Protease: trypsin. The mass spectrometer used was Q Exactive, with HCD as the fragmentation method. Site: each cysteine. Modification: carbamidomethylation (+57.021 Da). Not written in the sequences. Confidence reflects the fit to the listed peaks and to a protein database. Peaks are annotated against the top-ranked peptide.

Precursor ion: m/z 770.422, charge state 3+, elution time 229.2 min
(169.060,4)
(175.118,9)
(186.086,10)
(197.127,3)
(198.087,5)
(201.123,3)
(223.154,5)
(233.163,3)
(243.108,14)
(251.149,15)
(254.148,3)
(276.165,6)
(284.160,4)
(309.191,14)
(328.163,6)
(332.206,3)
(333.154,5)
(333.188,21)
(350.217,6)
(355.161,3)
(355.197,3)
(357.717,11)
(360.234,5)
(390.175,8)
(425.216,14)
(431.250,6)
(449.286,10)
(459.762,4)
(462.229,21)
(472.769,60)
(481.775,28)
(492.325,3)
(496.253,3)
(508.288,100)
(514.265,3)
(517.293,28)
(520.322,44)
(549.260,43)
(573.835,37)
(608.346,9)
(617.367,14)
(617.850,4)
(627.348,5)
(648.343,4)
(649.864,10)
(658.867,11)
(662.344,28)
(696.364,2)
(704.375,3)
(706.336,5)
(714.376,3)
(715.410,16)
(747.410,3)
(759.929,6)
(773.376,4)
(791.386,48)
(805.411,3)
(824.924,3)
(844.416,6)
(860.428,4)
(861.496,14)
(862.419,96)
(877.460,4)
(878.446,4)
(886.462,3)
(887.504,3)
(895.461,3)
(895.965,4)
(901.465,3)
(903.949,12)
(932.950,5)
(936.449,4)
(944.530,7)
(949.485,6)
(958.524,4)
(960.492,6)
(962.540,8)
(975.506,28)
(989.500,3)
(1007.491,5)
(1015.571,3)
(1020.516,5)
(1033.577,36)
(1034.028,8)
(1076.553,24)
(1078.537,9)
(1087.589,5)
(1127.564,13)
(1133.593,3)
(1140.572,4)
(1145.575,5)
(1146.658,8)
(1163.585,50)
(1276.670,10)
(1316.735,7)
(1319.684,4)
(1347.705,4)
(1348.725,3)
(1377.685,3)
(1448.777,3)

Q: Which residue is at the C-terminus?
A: It is arginine (R).

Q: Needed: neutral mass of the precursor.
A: The expression (m/z − 1.00728) × 3 evaluates to 2308.244 Da.

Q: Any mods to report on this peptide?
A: No modifications to list.

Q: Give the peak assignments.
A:
508.288  b10-H2O++
862.419  y8
472.769  b9-H2O++
1163.585  y11
791.386  y7
520.322  b5
549.260  y5
573.835  b11++
1033.577  b10
975.506  y9
481.775  b9++
662.344  y6
517.293  b10++
1076.553  y10
462.229  y4
333.188  y3
715.410  b14-H2O++
251.149  b2
861.496  b8
309.191  b6++
357.717  b7++
658.867  b13-H2O++
1276.670  y12
449.286  b4
175.118  y1
608.346  b12-H2O++
962.540  b9
1146.658  b11
944.530  b9-H2O
1316.735  b13-H2O
759.929  b15++
350.217  b3
431.250  b8++
844.416  y8-H2O
276.165  y2
223.154  a2
627.348  int(PPFTAI)
1145.575  y11-H2O
895.965  y17++ M+1
773.376  y7-H2O
1347.705  y13
514.265  int(PPFTA)
895.461  y17++
201.123  int(IS)
1015.571  b10-H2O
332.206  b3-H2O
886.462  y17-H2O++
492.325  a5

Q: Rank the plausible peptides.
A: HLVVAPPFTAISTLAELSEGTR
Probability correct: 99%